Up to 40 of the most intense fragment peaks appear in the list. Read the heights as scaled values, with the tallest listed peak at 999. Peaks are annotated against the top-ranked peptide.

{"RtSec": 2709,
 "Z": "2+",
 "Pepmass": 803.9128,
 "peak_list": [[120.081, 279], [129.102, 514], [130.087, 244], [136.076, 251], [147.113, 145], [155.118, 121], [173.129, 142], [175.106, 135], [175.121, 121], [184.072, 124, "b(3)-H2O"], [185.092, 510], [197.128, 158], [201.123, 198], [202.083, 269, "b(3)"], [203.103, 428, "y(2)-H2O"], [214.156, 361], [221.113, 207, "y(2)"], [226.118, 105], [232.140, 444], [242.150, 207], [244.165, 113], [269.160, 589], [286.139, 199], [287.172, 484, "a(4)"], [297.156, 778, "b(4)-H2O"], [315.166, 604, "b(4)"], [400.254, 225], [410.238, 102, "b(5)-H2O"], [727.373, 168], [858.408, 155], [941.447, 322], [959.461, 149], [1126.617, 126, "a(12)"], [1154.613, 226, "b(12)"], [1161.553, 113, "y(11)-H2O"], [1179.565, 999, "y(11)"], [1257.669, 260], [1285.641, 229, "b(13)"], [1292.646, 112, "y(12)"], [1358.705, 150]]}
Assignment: GGSIIPVRSESAMTTT
Match probability: 90%
Also possible: nothing close
Modified residues: none
Chemical formula: C66H115N19O25S
Calculated mass: 1605.8032 Da
Share of listed intensity explained: 43%
Bonds covered: 6 of 15
Cleavage: one end was not made by the enzyme

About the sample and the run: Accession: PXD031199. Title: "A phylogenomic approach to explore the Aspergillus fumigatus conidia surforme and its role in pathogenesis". Recorded for this sample: material: conidial surface peptides (trypsin shaving); medium: potato dextrose agar. The digest was prepared with trypsin. Data were collected on Q Exactive HF.